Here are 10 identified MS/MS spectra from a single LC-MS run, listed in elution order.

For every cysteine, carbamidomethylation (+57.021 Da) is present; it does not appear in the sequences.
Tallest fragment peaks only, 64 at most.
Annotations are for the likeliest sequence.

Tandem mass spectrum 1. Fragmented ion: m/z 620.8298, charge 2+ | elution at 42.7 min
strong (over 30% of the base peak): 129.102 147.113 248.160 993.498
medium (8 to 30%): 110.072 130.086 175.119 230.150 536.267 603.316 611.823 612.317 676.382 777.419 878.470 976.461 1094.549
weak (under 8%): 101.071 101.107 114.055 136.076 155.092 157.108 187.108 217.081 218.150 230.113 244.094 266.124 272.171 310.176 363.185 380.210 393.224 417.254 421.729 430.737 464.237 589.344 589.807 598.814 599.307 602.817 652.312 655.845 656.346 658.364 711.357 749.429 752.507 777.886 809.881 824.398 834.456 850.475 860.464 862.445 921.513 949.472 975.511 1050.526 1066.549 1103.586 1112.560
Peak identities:
147.113 y1
248.160 y2
363.185 y3
464.237 y4
652.312 y6
824.398 y8
417.254 b3
589.344 b5
676.382 b6
777.419 b7
878.470 b8
993.498 b9
1094.549 b10
129.102 y1-H2O
130.086 y1-NH3
230.150 y2-H2O
1066.549 y10-H2O
658.364 b6-H2O
380.210 b7-H2O++
860.464 b8-H2O
430.737 b8-H2O++
976.461 b9-NH3
749.429 a7
850.475 a8
611.823 prec-H2O++
612.317 prec-NH3++
217.081 internal TD
101.107 immonium K
Peptide call: RLFTASTTDTK
Match probability: 99%
Modifications: none
From protein: Transmembrane emp24 domain-containing protein 6 (Tmed6, Q9CQG0)
Location: 225-235
Taxon: Mus musculus

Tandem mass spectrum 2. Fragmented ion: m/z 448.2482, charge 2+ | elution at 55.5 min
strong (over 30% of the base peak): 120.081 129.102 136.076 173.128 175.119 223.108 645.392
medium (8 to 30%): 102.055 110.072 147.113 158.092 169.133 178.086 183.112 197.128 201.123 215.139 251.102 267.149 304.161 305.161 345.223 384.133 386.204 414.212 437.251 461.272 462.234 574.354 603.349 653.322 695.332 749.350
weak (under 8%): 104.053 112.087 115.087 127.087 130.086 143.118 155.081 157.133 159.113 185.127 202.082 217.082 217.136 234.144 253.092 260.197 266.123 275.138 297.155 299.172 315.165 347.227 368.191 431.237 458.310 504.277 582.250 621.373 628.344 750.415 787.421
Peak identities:
147.113 y1
260.197 y2
347.227 y3
461.272 y4
574.354 y5
645.392 y6
251.102 b2
129.102 y1-H2O
130.086 y1-NH3
223.108 a2
297.155 internal INS-H2O
299.172 internal AIN
315.165 internal INS
386.204 internal AINS
462.234 internal YAIN
136.076 immonium Y
Peptide call: SYAINSIK
Match probability: 99%
Modifications: none
From protein: Prostacyclin synthase (Ptgis, O35074)
Location: 446-453
Taxon: Mus musculus
Probable second peptide in the scan: VKHQVEYLGLR/3 at m/z 447.93, with y1 175.119, y3 345.223, y4 458.310, y5 621.373, y6 750.415

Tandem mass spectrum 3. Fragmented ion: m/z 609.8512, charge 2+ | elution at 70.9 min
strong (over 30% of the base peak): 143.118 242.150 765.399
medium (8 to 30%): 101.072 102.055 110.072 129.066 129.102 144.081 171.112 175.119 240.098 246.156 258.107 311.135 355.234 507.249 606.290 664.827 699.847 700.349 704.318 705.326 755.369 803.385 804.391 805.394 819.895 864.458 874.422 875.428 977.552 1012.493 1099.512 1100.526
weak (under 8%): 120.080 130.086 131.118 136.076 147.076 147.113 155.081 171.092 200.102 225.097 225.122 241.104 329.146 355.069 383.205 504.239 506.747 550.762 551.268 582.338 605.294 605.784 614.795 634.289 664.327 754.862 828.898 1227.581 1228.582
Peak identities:
175.119 y1
765.399 y7
383.205 y7++
977.552 y9
242.150 b2
355.234 b3
225.122 b2-NH3
101.072 immonium Q
102.055 immonium E
110.072 immonium H
Peptide call: LQLVPGHEGLR
Match probability: 90%
Modifications: none
From protein: T-cell surface glycoprotein CD5 (Cd5, P13379)
Location: 159-169
Taxon: Mus musculus
Probable second peptide in the scan: GIEQAVQSHAVAEEEAR/3 at m/z 608.63, with b2 171.112, y2 246.156, y4 504.239, y6 704.318, y7 803.385, y8 874.422

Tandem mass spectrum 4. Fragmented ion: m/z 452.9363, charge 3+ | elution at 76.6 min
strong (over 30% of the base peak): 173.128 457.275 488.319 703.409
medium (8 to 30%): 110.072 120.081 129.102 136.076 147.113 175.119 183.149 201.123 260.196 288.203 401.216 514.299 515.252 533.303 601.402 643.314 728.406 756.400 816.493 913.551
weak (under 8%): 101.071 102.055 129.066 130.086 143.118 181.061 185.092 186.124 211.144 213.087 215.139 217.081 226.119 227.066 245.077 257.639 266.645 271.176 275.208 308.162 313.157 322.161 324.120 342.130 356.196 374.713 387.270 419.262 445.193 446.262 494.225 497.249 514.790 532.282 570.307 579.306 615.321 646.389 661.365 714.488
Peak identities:
175.119 y1
288.203 y2
387.270 y3
488.319 y4
601.402 y5
714.488 y6
515.252 b4
643.314 b5
322.161 b5++
756.400 b6
271.176 y2-NH3
497.249 b4-H2O
313.157 b5-H2O++
102.055 a1
615.321 a5
728.406 a6
101.071 immonium Q
Peptide call: ERTQQLITVLR
Match probability: 99%
Modifications: none
From protein: Cathepsin G (Ctsg, P28293)
Location: 83-93
Taxon: Mus musculus
Probable second peptide in the scan: SLEDPLGINSGKK/3 at m/z 453.25, with y1 147.113, b2 201.123, y2 275.208, y4 419.262, b4 445.193, y5 533.303, y6 646.389, y7 703.409, y8 816.493, y9 913.551

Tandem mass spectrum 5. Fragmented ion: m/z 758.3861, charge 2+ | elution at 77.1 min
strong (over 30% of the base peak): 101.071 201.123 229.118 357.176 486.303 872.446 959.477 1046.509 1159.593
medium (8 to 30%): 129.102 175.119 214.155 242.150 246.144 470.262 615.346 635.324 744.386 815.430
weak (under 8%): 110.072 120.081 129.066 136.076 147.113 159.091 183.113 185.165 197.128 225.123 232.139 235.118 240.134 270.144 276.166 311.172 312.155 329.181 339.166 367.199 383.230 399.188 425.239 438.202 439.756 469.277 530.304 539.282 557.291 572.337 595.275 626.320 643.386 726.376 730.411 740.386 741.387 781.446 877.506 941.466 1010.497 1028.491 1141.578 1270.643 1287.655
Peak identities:
175.119 y1
276.166 y2
486.303 y4
615.346 y5
744.386 y6
815.430 y7
872.446 y8
959.477 y9
1046.509 y10
1159.593 y11
1287.655 y12
229.118 b2
357.176 b3
470.262 b4
557.291 b5
469.277 y4-NH3
726.376 y6-H2O
941.466 y9-H2O
1028.491 y10-H2O
1141.578 y11-H2O
635.324 y12-H2O++
339.166 b3-H2O
539.282 b5-H2O
201.123 a2
329.181 a3
129.066 internal GA
214.155 internal LQ-CO
242.150 internal LQ
101.071 immonium Q
Peptide call: DLQLSSGAEEPITR
Match probability: 99%
Modifications: none

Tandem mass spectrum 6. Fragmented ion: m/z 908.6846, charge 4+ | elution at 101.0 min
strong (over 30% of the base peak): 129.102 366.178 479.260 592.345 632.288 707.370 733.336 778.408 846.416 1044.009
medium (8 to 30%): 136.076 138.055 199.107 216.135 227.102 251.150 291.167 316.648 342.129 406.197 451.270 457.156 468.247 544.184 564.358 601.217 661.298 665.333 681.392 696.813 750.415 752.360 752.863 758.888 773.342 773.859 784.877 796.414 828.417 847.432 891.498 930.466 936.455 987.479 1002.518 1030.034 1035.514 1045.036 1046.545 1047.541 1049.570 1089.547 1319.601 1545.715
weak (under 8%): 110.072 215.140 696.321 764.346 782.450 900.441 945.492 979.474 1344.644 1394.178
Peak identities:
291.167 y3
406.197 y4
632.288 y6
316.648 y6++
733.336 y7
846.416 y8
945.492 y9
1002.518 y10
1089.547 y11
1319.601 y13
1545.715 y15
773.342 y15++
216.135 b2
782.450 b8
468.247 b13+++
758.888 b14++
930.466 b17++
987.479 b18++
1044.009 b19++
129.102 y1-H2O
828.417 y8-H2O
764.346 y15-H2O++
199.107 b2-NH3
1035.514 b19-NH3++
342.129 internal PED
457.156 internal PEDD
601.217 internal PEDDSG
Peptide call: SKPSSPVVSEKEFNLDDNIPEDDSGVLTPEDSGK
Match probability: 90%
Modifications: none
From protein: SAM and SH3 domain-containing protein 3 (Sash3, Q8K352)
Location: 34-67
Taxon: Mus musculus

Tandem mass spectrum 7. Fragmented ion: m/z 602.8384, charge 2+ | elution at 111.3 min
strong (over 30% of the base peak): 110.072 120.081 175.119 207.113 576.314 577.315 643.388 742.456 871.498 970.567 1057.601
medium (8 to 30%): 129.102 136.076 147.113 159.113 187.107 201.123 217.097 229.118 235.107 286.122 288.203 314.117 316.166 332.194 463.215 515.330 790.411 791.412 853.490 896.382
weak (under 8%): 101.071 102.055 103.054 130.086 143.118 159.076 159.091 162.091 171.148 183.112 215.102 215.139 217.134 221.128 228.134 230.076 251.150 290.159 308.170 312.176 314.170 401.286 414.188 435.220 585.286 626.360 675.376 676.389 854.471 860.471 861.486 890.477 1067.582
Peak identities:
175.119 y1
288.203 y2
401.286 y3
515.330 y4
643.388 y5
742.456 y6
871.498 y7
970.567 y8
1057.601 y9
235.107 b2
463.215 b4
626.360 y5-NH3
853.490 y7-H2O
854.471 y7-NH3
217.097 b2-H2O
316.166 b3-H2O
207.113 a2
435.220 a4
159.113 internal SV-CO
187.107 internal SV
201.123 internal VE-CO
228.134 internal VQ
229.118 internal VE
101.071 immonium Q
102.055 immonium E
120.081 immonium F
Peptide call: FSVEVQNLLR
Match probability: 99%
Modifications: none
From protein: Adhesion G protein-coupled receptor E5 (Adgre5, Q9Z0M6)
Location: 282-291
Taxon: Mus musculus

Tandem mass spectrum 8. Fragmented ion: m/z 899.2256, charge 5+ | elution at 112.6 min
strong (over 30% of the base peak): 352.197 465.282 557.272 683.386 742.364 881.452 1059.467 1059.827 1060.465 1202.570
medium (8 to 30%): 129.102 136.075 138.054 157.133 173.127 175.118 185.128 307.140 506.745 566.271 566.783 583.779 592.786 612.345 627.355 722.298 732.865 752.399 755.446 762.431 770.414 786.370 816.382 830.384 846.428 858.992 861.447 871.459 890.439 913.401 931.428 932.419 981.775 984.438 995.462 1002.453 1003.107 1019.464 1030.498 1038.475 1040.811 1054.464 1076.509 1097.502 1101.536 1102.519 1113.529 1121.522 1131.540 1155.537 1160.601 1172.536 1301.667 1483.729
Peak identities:
175.118 y1
627.355 y5
755.446 y6
1101.536 y9
1301.667 y11
732.865 y12++
846.428 y14++
1003.107 y25+++
1040.811 y26+++
1059.827 y27+++
1097.502 y28+++
185.128 b2
830.384 b7
931.428 b8
1030.498 b9
1131.540 b10
566.271 b10++
1202.570 b11
913.401 b8-H2O
506.745 b9-H2O++
1113.529 b10-H2O
557.272 b10-H2O++
592.786 b11-H2O++
157.133 a2
136.075 immonium Y
Peptide call: ALCDRDVTVTAIGIGDM[Oxidation]FHETHESENLYSIACDKPQQVR
Match probability: 90%
Modifications: oxidation on M17
From protein: Collagen alpha-2(VI) chain (Col6a2, Q02788)
Location: 761-799
Taxon: Mus musculus

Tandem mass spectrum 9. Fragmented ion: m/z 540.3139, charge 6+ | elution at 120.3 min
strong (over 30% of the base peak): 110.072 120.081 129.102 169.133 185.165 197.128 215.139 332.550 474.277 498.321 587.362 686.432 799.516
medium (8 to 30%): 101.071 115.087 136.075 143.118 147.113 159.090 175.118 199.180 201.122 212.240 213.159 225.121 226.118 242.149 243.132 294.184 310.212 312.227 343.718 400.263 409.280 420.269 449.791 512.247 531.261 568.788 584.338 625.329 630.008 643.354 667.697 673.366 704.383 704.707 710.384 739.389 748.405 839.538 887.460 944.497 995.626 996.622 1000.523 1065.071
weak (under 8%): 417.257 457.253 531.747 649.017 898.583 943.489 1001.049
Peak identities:
175.118 y1
417.257 y3
474.277 y4
587.362 y5
294.184 y5++
686.432 y6
343.718 y6++
799.516 y7
400.263 y7++
898.583 y8
449.791 y8++
995.626 y9
498.321 y9++
332.550 y9+++
243.132 b2
568.788 b10++
625.329 b11++
739.389 b13++
1065.071 b19++
710.384 b19+++
457.253 y4-NH3
225.121 b2-H2O
673.366 b12-NH3++
215.139 a2
169.133 internal PV-CO
185.165 internal VL-CO
197.128 internal PV
213.159 internal VL
226.118 internal PQ
242.149 internal QL
310.212 internal IPV
312.227 internal VLV
409.280 internal PVLV
101.071 immonium Q
110.072 immonium H
996.622 y9 13C
Peptide call: IEASKNELHNLLDKPQLQGIPVLVLGNKR
Match probability: 99%
Modifications: none
From protein: ADP-ribosylation factor-like protein 8A (Arl8a, Q8VEH3)
Location: 104-132
Taxon: Mus musculus

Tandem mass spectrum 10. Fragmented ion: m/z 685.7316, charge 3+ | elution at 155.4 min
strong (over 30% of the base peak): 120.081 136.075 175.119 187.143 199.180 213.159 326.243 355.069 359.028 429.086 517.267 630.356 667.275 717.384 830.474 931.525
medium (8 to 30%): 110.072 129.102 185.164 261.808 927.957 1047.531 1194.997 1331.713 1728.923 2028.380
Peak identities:
175.119 y1
517.267 y5
630.356 y6
717.384 y7
830.474 y8
931.525 y9
213.159 b2
326.243 b3
185.164 a2
Peptide call: VLLLASQQASLTLSLDLGGR
Match probability: 90%
Modifications: none

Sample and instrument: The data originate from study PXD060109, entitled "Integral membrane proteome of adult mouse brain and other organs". The analysed material came from Mus musculus. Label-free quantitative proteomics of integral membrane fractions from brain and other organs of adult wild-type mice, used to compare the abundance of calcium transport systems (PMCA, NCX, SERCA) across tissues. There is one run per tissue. The peptides result from digestion with trypsin.